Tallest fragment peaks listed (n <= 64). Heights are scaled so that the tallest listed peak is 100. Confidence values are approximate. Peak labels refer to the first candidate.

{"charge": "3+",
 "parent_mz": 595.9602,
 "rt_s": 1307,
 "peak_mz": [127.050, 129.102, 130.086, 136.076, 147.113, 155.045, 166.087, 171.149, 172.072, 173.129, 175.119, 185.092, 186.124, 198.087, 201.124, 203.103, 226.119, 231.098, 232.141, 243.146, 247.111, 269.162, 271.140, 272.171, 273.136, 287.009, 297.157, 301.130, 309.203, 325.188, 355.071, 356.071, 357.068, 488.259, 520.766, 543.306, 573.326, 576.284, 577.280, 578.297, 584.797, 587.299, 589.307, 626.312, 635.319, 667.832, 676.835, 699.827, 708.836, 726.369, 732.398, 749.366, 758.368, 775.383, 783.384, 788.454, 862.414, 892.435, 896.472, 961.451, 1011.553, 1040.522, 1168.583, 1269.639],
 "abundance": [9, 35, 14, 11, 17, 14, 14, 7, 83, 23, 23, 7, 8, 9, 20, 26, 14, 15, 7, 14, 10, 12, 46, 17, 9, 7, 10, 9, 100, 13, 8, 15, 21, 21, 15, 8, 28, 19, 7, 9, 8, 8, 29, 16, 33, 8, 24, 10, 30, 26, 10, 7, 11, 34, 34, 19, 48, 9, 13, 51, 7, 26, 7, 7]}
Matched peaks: b2-17 at 155.045 | b2 at 172.072 | int(SL-28) at 173.129 | y1 at 175.119 | int(SL) at 201.124 | y2 at 232.141 | a3 at 243.146 | int(VM(ox)) at 247.111 | b3 at 271.140 | y5 at 488.259 | y11^2+ at 520.766 | y12-17^2+ at 576.284 | y12^2+ at 584.797 | y6 at 589.307 | y13-18^2+ at 626.312 | y13^2+ at 635.319 | y14-64^2+ at 676.835 | y14-18^2+ at 699.827 | y14^2+ at 708.836 | y7 at 726.369 | y15-18^2+ at 749.366 | y15^2+ at 758.368 | y8 at 783.384 | y9 at 896.472 | y11 at 1040.522 | y12 at 1168.583 | y13 at 1269.639
Top hit: GNVVM(ox)TQGSLGHTGAQGR [high]
Explained intensity: 47%
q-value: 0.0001
Source protein: Monosaccharide ABC transporter substrate-binding protein, CUT2 family (Moth_0699, Q2RKM1)
Position in protein: 174-191
Species: Moorella thermoacetica
Order not fixed by the main ion series: G1-N2, G8-S9, G14-Q16

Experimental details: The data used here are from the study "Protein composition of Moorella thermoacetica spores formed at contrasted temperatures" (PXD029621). The sample originates from Moorella thermoacetica ATCC 39073. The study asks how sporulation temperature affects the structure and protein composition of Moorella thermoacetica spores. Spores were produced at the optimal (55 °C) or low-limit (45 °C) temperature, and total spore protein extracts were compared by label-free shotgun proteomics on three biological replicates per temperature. Experimental condition: strain: ATCC 39073; material: spores; treatment: sporulation at 55 °C; medium: meat liver agar; extract: total spore protein extract. The peptides result from digestion with trypsin. Instrument and fragmentation method: Exactive Plus, HCD.